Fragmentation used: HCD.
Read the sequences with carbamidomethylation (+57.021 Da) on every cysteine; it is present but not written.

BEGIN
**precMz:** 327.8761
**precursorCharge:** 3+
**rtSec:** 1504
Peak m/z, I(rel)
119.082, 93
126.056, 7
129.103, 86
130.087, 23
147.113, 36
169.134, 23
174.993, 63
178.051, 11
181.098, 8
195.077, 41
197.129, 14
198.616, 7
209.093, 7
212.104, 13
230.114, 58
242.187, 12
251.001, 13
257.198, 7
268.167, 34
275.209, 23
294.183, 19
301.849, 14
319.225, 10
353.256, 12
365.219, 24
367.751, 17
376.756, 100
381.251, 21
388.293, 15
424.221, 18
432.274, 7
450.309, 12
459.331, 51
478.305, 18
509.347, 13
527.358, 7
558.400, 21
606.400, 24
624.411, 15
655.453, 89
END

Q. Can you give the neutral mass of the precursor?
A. (m/z − 1.00728) × 3 = 980.606 Da.

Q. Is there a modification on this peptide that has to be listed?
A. No.

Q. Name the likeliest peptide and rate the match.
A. TQPPVALKK (prob. 99%)

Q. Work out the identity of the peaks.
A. 376.756 = y7²⁺; 655.453 = y6; 129.103 = y1-H2O; 230.114 = b2; 459.331 = y4; 147.113 = y1; 268.167 = int. PVA; 606.400 = int. PPVALK; 365.219 = int. PPVA; 130.087 = y1-NH3; 275.209 = y2; 169.134 = int. PV-CO; 381.251 = int. PVAL; 558.400 = y5; 294.183 = int. PPV; 424.221 = b4; 478.305 = int. PPVAL; 388.293 = y3; 197.129 = int. PV; 509.347 = int. PVALK; 212.104 = b2-H2O; 242.187 = int. LK; 432.274 = y8-NH3²⁺; 257.198 = y2-H2O

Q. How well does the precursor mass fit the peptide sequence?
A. The mass error is +4.7 ppm, as the calculated m/z is 327.8746.

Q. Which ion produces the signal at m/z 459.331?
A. At m/z 459.331 the ion is y4, which denotes the last 4 residues (ALKK), charge 1+.

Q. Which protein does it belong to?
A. SERPINE1 mRNA-binding protein 1 (SERBP1, Q8NC51), residues 95 to 103.

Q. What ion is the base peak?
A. The ion y7²⁺ gives the peak at m/z 376.756; it corresponds to the last 7 residues (PPVALKK), charge 2+.